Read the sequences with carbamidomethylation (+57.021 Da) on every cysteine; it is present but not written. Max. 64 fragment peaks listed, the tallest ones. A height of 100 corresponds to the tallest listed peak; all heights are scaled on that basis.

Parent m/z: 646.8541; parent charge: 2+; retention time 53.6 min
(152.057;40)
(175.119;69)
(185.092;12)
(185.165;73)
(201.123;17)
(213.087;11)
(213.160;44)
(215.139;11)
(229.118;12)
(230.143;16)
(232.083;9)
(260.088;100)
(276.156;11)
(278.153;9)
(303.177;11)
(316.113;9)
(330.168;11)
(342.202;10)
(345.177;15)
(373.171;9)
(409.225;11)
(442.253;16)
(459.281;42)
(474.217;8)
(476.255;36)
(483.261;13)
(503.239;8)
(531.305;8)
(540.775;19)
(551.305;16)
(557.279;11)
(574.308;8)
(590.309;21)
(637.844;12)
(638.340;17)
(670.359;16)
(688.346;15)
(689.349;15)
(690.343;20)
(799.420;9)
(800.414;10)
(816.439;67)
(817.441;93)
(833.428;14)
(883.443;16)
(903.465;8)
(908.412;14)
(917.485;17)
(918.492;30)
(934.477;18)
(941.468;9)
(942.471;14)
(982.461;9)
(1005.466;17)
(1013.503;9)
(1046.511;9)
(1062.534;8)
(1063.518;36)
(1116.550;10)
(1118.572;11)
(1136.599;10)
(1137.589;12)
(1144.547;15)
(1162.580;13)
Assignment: IVETYLDQRR (99%)
Chemical formula: C56H93N17O18
Error: +4.0 ppm
Intensity explained: 38%
Taxon: Ruegeria pomeroyi
Fragment matches: y1+ (175.119); y3+ (459.281); y4+ (574.308); y7++ (476.255); y8++ (540.775); y9++ (590.309); b2+ (213.160); b3+ (342.202); y3-NH3+ (442.253); y4-NH3+ (557.279); y5-NH3+ (670.359); y6-NH3+ (833.428); y7-NH3+ (934.477); y8-H2O+ (1062.534); y8-NH3+ (1063.518); y9-NH3+ (1162.580); a2+ (185.165); precursor-H2O++ (637.844); precursor-NH3++ (638.340); int. VET (330.168)
Probable co-eluting peptide: SGDLTPVRDAMK (2+), giving b3+ (260.088); y2+ (278.153); b4+ (373.171); b5+ (474.217); y7+ (816.439); y8+ (917.485); b9+ (941.468)

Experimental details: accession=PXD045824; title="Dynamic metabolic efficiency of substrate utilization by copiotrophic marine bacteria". Species listed for the study: Alteromonas macleodii and Ruegeria pomeroyi DSS-3. Experimental condition: strain: DSS-3; material: cells; medium: glucose + acetate. Digested with trypsin. Measurements were performed with Orbitrap Fusion as the instrument.